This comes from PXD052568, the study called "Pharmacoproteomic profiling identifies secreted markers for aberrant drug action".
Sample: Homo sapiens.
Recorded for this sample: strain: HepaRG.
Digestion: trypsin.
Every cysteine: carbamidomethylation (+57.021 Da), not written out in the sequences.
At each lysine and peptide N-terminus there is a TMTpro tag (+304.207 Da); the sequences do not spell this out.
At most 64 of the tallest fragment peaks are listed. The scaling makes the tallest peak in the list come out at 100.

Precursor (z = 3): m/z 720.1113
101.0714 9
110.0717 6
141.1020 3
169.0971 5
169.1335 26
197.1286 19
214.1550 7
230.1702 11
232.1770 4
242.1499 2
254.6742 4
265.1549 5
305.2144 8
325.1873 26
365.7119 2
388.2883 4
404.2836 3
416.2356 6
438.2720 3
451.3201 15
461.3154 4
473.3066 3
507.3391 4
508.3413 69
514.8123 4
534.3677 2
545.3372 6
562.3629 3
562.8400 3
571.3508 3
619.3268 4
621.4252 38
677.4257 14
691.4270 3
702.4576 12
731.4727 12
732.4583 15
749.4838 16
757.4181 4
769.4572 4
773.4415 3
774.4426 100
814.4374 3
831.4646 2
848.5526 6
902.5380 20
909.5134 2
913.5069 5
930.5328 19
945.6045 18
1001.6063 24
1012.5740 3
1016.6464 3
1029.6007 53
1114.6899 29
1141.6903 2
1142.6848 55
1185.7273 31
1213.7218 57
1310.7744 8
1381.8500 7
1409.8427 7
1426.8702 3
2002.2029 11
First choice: RTPN(+0.98)GVVLAPVQLGK
Assignment confidence: firm, 98%
Competing matches: none
Calculated mass: 2157.3131 Da
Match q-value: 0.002
Source protein: Cytoplasmic dynein 1 heavy chain 1 (DYNC1H1, Q14204)
Location: 2643-2657
Species: Homo sapiens
Peaks accounted for: {"101.0714": "imm Q", "141.1020": "int AP-28", "169.0971": "int AP", "169.1335": "int PV-28", "197.1286": "int PV", "214.1550": "int QL-28", "242.1499": "int QL", "254.6742": "y2^2+", "305.2144": "tag ion", "325.1873": "int PVQ", "416.2356": "b5^2+", "438.2720": "int PVQL", "451.3201": "y1", "461.3154": "b1", "473.3066": "y6^2+", "508.3413": "y2", "534.3677": "a2", "545.3372": "b2-17", "562.3629": "b2", "562.8400": "b8-18^2+", "621.4252": "y3", "731.4727": "y4-18", "732.4583": "y4-17", "749.4838": "y4", "757.4181": "b4-17", "769.4572": "b12^2+", "774.4426": "b4", "814.4374": "b5-17", "831.4646": "b5", "848.5526": "y5", "902.5380": "a6", "913.5069": "b6-17", "930.5328": "b6", "945.6045": "y6", "1001.6063": "a7", "1012.5740": "b7-17", "1016.6464": "y7", "1029.6007": "b7", "1114.6899": "a8", "1142.6848": "b8", "1185.7273": "a9", "1213.7218": "b9", "1310.7744": "b10", "1381.8500": "a11", "1409.8427": "b11"}